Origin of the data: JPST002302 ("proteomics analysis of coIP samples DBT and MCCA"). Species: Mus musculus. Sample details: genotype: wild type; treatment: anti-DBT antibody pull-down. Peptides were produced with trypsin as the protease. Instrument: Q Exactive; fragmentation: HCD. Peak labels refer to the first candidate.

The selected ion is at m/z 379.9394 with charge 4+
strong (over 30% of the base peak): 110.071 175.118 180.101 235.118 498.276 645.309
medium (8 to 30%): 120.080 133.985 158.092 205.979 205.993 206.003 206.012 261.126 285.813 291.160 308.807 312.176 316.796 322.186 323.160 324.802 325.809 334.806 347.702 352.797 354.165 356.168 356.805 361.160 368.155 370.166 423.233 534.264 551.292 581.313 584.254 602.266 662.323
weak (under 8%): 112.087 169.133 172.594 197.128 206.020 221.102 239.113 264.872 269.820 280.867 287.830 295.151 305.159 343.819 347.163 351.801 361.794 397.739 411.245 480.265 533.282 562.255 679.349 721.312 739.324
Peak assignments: 110.07 = immonium H, 112.09 = immonium R-NH3, 120.08 = immonium F, 158.09 = y1-NH3, 175.12 = y1, 235.12 = b2, 305.16 = y2-NH3, 322.19 = y2, 354.17 = b3-H2O, 361.16 = b6-H2O²⁺, 368.16 = int(HTE), 370.17 = b6²⁺, 423.23 = y3, 533.28 = y4-H2O, 534.26 = y4-NH3, 551.29 = y4, 584.25 = b5-H2O, 602.27 = b5, 662.32 = y5-NH3, 679.35 = y5, 721.31 = b6-H2O, 739.32 = b6
Top candidate: HPHTEHVQQTFR
Chance of being right: 99%
Modifications: none; Precursor error: -3.0 ppm; Neutral mass: 1515.728 Da; Residues whose order the peaks leave open: H1-P2, H3-E5